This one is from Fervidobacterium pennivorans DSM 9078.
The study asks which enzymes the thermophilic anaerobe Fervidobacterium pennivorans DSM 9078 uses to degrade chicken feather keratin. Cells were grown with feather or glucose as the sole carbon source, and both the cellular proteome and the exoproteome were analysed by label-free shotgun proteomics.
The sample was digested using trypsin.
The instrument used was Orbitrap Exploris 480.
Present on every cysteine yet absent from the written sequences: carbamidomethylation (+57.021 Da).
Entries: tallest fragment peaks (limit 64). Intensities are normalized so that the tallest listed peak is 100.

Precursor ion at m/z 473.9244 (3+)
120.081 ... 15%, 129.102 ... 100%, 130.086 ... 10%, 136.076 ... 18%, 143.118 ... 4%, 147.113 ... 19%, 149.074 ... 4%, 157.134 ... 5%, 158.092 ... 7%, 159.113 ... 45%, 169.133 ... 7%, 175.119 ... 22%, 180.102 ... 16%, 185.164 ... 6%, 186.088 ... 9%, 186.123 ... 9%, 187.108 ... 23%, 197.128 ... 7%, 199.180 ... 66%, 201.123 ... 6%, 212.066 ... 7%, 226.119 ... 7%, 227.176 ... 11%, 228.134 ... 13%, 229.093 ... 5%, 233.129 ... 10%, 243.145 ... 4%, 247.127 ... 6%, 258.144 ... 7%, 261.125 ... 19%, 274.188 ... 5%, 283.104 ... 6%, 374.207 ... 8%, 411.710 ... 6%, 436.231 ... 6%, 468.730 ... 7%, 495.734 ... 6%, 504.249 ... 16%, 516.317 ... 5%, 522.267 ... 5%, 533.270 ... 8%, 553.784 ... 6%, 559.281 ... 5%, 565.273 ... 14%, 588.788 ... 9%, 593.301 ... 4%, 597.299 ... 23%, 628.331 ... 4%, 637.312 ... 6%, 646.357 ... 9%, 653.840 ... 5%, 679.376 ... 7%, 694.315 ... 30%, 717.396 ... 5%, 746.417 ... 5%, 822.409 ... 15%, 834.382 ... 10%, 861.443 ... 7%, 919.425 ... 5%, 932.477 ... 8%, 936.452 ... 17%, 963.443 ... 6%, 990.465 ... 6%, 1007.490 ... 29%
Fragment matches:
  158.09 y1-17
  175.12 y1
  199.18 a2
  227.18 b2
  258.14 int SVA
  411.71 y6^2+
  436.23 y3
  468.73 y7^2+
  495.73 y8-17^2+
  504.25 y8^2+
  553.78 y9^2+
  565.27 y4
  588.79 y10-17^2+
  597.30 y10^2+
  653.84 y11^2+
  694.32 y5
  822.41 y6
  919.43 y7-17
  936.45 y7
  990.47 y8-17
  1007.49 y8
Top hit: LISVANKEEW[+3.9949]AR, strong, 85%; none of these, very weak, 15%
Calculated monoisotopic mass: 1418.7518 Da
Matched intensity: 39%
Bond coverage: 10 of 11
Species: Fervidobacterium pennivorans